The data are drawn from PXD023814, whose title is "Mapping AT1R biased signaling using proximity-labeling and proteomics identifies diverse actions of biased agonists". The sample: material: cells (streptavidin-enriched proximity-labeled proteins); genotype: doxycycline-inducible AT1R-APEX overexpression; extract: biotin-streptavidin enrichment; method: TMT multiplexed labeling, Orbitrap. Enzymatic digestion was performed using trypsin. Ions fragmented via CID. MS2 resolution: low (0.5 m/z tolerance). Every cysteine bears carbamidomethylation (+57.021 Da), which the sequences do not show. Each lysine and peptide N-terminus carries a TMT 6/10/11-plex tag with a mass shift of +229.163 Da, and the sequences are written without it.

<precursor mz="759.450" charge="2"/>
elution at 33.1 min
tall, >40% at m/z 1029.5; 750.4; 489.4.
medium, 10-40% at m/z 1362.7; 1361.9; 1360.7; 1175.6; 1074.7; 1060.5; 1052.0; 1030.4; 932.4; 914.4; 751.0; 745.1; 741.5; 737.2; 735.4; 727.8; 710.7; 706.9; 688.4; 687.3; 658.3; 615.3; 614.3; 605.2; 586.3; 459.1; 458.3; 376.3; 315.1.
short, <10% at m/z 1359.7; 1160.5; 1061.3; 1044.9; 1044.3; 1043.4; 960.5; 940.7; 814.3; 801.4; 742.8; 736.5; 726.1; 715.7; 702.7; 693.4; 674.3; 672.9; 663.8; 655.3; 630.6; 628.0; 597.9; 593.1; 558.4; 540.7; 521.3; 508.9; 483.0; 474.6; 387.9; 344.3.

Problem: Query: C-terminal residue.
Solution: Residue: lysine (K).

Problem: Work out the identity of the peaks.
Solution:
m/z 376.3: y1 +K
m/z 489.4: y2 +L
m/z 960.5: y6
m/z 1074.7: y7 +N
m/z 1175.6: y8 +T
m/z 558.4: b3 +LTN
m/z 687.3: b4 +E
m/z 801.4: b5 +N
m/z 914.4: b6 +L
m/z 1029.5: b7 +D
m/z 586.3: y3-H2O
m/z 315.1: a1
m/z 750.4: precursor-H2O^2
m/z 1030.4: b7 iso1

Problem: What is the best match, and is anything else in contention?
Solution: {"LTNENLDLK": "secure"}

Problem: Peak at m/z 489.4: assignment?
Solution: m/z 489.4 = y2; the last 2 residues (LK), charge 1+.

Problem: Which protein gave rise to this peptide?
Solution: Unconventional myosin-Vb (MYO5B, Q9ULV0), residues 1402 to 1410.

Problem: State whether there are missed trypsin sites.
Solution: There are none.

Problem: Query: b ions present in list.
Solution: b3, b4, b5, b6 and b7.